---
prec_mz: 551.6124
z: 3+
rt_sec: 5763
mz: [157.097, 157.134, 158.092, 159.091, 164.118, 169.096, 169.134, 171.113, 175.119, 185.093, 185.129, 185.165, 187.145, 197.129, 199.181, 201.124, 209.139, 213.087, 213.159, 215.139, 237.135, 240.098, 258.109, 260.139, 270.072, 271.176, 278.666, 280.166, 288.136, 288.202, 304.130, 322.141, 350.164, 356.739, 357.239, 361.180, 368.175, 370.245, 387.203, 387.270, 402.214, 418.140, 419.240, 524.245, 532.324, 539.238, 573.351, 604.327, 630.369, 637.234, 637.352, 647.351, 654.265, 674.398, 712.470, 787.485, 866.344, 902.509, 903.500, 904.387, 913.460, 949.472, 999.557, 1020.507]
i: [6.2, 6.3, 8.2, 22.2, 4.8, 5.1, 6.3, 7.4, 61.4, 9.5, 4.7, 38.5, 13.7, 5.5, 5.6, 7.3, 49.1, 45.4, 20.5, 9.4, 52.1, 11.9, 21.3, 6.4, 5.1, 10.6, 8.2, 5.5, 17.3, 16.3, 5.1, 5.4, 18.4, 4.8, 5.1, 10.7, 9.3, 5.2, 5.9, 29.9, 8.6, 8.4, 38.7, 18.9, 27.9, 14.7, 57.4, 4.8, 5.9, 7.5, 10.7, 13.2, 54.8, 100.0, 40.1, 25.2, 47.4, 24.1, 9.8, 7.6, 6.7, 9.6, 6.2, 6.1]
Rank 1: HVMGNDPDITWVLR, secure
Elemental formula: C73H113N21O21S; Calculated monoisotopic mass: 1651.8141 Da; Precursor error: +0.8 ppm; Bond coverage: 11 of 13; From protein: GCN5-related N-acetyltransferase (Rmet_5884, Q1LAT3); Species: Cupriavidus metallidurans; Neutral mass: 1651.815 Da; Residues whose order the peaks leave open: H1-V2, G4-N5
What each peak is:
y1-NH3: 158.092
imm. W: 159.091
y1: 175.119
DP-CO internal: 185.093
VL-CO internal: 185.165
IT-CO internal: 187.145
IT-H2O internal: 197.129
a2: 209.139
DP internal: 213.087
VL internal: 213.159
IT internal: 215.139
b2: 237.135
TW-CO internal: 260.139
y2-NH3: 271.176
y4-NH3 2+: 278.666
TW internal: 288.136
y2: 288.202
b3-H2O: 350.164
b3: 368.175
y3-NH3: 370.245
TWV internal: 387.203
y3: 387.270
MGND internal: 418.140
b5: 539.238
y4: 573.351
b6-NH3: 637.234
b6: 654.265
y5: 674.398
y6: 787.485
b8: 866.344
y7: 902.509
y8: 999.557

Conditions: Sample species: Cupriavidus metallidurans CH34. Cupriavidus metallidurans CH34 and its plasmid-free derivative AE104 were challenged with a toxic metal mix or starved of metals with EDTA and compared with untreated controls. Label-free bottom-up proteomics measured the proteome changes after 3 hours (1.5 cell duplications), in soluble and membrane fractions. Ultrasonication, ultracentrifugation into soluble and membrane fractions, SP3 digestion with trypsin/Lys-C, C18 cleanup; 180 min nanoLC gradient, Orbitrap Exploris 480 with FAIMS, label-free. Experimental condition: medium: Tris-buffered mineral salt medium with sodium gluconate. Proteolytic enzyme: trypsin. Spectra were recorded on Orbitrap Exploris 480 using HCD fragmentation.